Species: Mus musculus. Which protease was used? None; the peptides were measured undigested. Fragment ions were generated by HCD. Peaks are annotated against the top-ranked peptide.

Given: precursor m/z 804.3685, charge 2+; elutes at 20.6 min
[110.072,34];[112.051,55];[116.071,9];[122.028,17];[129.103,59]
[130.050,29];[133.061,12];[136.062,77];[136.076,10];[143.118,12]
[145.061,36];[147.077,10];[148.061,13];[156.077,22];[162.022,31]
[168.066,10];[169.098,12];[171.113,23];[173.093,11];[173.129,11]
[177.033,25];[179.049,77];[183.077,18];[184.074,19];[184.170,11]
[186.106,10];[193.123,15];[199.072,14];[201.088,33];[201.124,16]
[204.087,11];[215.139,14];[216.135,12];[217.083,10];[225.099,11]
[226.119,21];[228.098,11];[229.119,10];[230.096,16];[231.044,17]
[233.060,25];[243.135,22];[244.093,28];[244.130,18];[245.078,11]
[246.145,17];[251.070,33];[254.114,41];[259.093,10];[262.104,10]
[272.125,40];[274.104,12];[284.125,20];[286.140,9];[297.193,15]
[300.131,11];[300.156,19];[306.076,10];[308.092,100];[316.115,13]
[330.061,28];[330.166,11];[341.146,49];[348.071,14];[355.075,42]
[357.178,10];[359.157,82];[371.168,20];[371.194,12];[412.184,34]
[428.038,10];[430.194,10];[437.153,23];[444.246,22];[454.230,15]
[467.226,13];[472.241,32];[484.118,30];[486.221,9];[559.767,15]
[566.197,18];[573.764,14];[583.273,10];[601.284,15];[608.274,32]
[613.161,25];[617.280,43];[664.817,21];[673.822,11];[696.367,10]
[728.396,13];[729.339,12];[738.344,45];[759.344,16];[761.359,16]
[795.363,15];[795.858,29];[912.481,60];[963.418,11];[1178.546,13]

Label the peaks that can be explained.
| m/z | ion |
|---|---|
| 359.16 | b4 |
| 341.15 | b4-H2O |
| 738.34 | b14^2 |
| 617.28 | b12^2 |
| 254.11 | b3-H2O |
| 272.13 | b3 |
| 110.07 | imm(H) |
| 412.18 | b5-H2O |
| 201.09 | b2 |
| 608.27 | b12-H2O^2 |
| 795.86 | precursor-NH3^2 |
| 244.09 | y2-H2O |
| 664.82 | b13-H2O^2 |
| 183.08 | b2-H2O |
| 244.13 | a3 |
| 795.36 | precursor-H2O^2 |
| 573.76 | b11^2 |
| 1178.55 | y10 |
| 467.23 | int. HSLE |
| 133.06 | y1 |
| 729.34 | b14-H2O^2 |
| 963.42 | y8 |
| 173.09 | a2 |
| 330.17 | int. SLE |
| 673.82 | b13^2 |
| 245.08 | y2-NH3 |
| 430.19 | b5 |
| 262.10 | y2 |
| 136.08 | imm(Y) |
| 357.18 | y3-H2O |

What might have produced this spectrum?
(+42.01)-ASASASKYNSHSLEN
How sure: 99%

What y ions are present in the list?
y1, y2, y8 and y10.